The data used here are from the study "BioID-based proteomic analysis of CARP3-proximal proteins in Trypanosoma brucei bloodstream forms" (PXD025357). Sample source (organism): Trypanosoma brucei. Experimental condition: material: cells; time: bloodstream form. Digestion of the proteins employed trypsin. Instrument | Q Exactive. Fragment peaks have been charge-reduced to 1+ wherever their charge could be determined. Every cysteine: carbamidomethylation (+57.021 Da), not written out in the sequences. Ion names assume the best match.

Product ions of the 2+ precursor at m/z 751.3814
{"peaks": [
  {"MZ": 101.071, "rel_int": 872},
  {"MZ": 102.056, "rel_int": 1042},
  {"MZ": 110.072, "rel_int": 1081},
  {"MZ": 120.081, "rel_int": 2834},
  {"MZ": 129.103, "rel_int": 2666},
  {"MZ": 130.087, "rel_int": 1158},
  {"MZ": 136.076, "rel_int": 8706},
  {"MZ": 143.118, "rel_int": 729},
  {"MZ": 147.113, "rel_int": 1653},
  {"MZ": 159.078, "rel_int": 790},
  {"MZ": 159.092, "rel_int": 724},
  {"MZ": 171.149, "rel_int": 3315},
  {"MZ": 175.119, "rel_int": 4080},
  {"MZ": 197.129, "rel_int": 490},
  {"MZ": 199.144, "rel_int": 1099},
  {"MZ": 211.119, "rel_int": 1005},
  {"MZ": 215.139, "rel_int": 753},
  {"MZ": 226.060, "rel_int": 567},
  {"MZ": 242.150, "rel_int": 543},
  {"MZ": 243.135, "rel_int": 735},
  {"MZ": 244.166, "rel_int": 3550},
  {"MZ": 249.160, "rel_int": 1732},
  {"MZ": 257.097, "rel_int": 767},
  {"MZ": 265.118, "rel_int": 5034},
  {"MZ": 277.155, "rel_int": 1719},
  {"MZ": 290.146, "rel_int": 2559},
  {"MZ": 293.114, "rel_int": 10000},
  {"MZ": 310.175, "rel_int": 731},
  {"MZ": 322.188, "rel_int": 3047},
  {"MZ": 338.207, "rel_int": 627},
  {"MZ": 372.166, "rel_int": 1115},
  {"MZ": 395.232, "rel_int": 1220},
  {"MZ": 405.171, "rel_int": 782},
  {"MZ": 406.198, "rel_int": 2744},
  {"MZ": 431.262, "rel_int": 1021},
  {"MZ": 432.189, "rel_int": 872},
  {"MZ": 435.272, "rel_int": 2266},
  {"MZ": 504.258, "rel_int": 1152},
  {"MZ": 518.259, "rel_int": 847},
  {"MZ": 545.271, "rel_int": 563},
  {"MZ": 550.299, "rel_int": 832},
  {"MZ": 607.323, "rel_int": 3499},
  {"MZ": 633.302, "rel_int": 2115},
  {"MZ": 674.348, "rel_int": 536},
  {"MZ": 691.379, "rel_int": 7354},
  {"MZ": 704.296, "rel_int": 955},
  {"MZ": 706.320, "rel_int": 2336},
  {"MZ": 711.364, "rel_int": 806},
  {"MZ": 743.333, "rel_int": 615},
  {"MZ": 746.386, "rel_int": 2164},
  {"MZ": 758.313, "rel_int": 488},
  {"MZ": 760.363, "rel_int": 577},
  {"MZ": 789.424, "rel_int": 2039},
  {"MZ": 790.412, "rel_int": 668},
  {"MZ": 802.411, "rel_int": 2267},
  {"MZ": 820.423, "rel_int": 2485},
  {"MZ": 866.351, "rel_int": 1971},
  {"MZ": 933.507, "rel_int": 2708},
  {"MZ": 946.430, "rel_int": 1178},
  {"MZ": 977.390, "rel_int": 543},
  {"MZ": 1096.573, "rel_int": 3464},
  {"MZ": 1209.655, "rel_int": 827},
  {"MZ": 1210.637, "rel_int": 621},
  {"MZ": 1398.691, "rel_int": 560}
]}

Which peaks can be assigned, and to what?
y1 +K 147.113
y4 +GNI 431.262
y6 +PY 691.379
y7 +E 820.423
y8 +L 933.507
y9 +Y 1096.573
y10 +I 1209.655
b2 +YE 293.114
b3 +I 406.198
y1-H2O 129.103
y1-NH3 130.087
y6-NH3 674.348
y7-H2O 802.411
a2 265.118
int(EI-CO) 215.139
int(EI) 243.135
int(IY-CO) 249.160
int(IY) 277.155
int(PYGN) 432.189
int(PYGNI) 545.271
imm(E) 102.056
imm(Y) 136.076

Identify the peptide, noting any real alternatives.
YEIYLEPYGNIK, 99%

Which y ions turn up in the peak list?
y1, y4, y6, y7, y8, y9 and y10.